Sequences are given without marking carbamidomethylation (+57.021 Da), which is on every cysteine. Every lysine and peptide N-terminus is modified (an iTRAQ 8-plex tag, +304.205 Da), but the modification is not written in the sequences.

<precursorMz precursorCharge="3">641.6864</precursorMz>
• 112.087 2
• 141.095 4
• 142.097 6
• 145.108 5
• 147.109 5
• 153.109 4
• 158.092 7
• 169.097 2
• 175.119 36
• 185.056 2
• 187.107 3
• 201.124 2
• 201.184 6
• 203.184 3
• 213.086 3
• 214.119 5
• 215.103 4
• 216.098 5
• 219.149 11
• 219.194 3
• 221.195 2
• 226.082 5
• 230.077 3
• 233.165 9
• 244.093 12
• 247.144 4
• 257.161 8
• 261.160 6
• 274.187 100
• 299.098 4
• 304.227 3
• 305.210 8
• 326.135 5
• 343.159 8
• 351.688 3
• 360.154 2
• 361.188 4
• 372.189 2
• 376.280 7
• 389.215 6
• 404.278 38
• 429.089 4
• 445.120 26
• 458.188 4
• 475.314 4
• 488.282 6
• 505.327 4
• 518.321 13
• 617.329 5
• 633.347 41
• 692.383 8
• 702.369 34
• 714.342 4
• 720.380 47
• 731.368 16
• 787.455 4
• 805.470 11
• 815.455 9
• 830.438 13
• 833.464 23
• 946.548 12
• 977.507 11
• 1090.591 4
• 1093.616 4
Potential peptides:
1. VNDSILFVNEVDVR	0.99
Mods: only the fixed ones | Formula: C78[13C]7H139N22[15N]O27 | Precursor mass error: -2.2 ppm | Matched intensity: 85% | Bond coverage: 13 of 13 | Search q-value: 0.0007 | Source protein: Disks large homolog 4 (Dlg4, P31016) | Position in protein: 113-126
Ions assigned:
mz,ion
175.119,y1
274.187,y2
389.215,y3
488.282,y4
617.329,y5
731.368,y6
830.438,y7
977.507,y8
1090.591,y9
404.278,b1
518.321,b2
633.347,b3
720.380,b4
833.464,b5
946.548,b6
1093.616,b7
158.092,y1-NH3
257.161,y2-NH3
372.189,y3-NH3
714.342,y6-NH3
702.369,b4-H2O
815.455,b5-H2O
376.280,a1
692.383,a4
805.470,a5
187.107,internal VD-CO
201.124,internal SI
214.119,internal VN
215.103,internal VD
216.098,internal NE-CO
219.149,internal FV-CO
226.082,internal NE-H2O
230.077,internal ND
233.165,internal LF-CO
244.093,internal NE
247.144,internal FV
261.160,internal LF
343.159,internal VNE
361.188,internal FVN
458.188,internal NEVD
112.087,imm R-NH3
305.210,intact tag

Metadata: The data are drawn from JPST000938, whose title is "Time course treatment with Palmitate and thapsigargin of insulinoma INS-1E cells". The sample originates from Rattus rattus. The sample: material: INS-1E insulinoma cells; strain: INS-1E. Cleaved with trypsin. The fragmentation method was HCD, and the measurements were made on LTQ Orbitrap Velos.